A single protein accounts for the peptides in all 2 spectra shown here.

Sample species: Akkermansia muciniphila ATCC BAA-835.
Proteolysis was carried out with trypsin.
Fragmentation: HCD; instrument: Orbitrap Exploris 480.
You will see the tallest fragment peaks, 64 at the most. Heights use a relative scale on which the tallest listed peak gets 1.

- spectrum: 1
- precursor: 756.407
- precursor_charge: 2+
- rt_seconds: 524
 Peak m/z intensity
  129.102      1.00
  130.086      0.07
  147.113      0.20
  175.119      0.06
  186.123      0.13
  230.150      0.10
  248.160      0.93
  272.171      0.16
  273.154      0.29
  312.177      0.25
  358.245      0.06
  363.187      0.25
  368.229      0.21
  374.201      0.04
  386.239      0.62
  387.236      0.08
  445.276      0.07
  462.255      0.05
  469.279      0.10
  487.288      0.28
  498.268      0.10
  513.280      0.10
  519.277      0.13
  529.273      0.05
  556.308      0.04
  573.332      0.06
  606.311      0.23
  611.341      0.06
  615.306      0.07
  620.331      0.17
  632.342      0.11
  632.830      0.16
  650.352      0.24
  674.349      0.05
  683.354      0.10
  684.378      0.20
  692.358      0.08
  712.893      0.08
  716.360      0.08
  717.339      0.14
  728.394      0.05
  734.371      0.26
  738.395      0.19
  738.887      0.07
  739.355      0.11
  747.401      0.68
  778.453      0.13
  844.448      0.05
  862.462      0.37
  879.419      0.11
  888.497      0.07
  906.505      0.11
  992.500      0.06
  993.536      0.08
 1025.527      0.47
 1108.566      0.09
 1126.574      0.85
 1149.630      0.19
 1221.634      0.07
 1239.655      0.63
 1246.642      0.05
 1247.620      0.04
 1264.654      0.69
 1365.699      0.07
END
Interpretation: SGKLTYKQSGVDTK
Estimated confidence: 0.99
Other contenders: none close
Peak identities:
* 147.11 = y1
* 248.16 = y2
* 363.19 = y3
* 462.26 = y4
* 519.28 = y5
* 606.31 = y6
* 734.37 = y7
* 862.46 = y8
* 1025.53 = y9
* 1126.57 = y10
* 1239.66 = y11
* 620.33 = y11(2+)
* 684.38 = y12(2+)
* 712.89 = y13(2+)
* 273.15 = b3
* 386.24 = b4
* 487.29 = b5
* 650.35 = b6
* 778.45 = b7
* 906.51 = b8
* 993.54 = b9
* 1149.63 = b11
* 1264.65 = b12
* 632.83 = b12(2+)
* 1365.70 = b13
* 683.35 = b13(2+)
* 129.10 = y1-H2O
* 130.09 = y1-NH3
* 230.15 = y2-H2O
* 716.36 = y7-H2O
* 717.34 = y7-NH3
* 844.45 = y8-H2O
* 1108.57 = y10-H2O
* 368.23 = b4-H2O
* 469.28 = b5-H2O
* 632.34 = b6-H2O
* 888.50 = b8-H2O
* 1246.64 = b12-H2O
* 1247.62 = b12-NH3
* 674.35 = b13-H2O(2+)
* 358.25 = a4
* 747.40 = prec-H2O(2+)
* 186.12 = internal GK

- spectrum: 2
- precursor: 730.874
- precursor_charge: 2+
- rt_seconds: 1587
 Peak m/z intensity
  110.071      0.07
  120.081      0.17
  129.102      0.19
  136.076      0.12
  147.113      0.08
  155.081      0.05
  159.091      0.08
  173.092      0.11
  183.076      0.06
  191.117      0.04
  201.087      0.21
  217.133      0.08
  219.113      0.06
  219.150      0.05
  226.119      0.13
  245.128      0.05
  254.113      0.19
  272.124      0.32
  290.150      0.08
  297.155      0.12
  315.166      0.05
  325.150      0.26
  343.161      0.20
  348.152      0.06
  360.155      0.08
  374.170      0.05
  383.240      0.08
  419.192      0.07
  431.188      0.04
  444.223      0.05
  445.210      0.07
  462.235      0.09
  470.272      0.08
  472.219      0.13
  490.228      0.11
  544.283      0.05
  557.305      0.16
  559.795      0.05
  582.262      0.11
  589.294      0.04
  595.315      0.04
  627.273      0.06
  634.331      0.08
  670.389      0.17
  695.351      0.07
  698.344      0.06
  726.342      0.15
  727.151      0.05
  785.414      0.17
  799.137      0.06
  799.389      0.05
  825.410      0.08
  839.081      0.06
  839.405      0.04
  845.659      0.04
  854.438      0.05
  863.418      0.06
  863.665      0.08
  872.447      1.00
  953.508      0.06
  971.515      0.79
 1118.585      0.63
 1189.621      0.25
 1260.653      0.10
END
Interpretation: EAAAFVSDISSHVK
Estimated confidence: 0.99
Other contenders: none close
Peak identities:
* 147.11 = y1
* 383.24 = y3
* 470.27 = y4
* 557.31 = y5
* 670.39 = y6
* 785.41 = y7
* 872.45 = y8
* 971.52 = y9
* 1118.59 = y10
* 559.80 = y10(2+)
* 1189.62 = y11
* 595.32 = y11(2+)
* 1260.65 = y12
* 201.09 = b2
* 272.12 = b3
* 343.16 = b4
* 490.23 = b5
* 589.29 = b6
* 129.10 = y1-H2O
* 854.44 = y8-H2O
* 953.51 = y9-H2O
* 183.08 = b2-H2O
* 254.11 = b3-H2O
* 325.15 = b4-H2O
* 472.22 = b5-H2O
* 173.09 = a2
* 315.17 = a4
* 462.24 = a5
* 191.12 = internal AF-CO
* 219.11 = internal AF
* 290.15 = internal AAF
* 110.07 = H immonium
* 120.08 = F immonium

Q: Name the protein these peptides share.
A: Phosphoribosylformylglycinamidine cyclo-ligase (Amuc_0457, B2UNI3).

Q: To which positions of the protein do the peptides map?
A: SGKLTYKQSGVDTK (2-15), EAAAFVSDISSHVK (16-29).

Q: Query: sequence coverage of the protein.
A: In residues: 28 of 333, or 8%.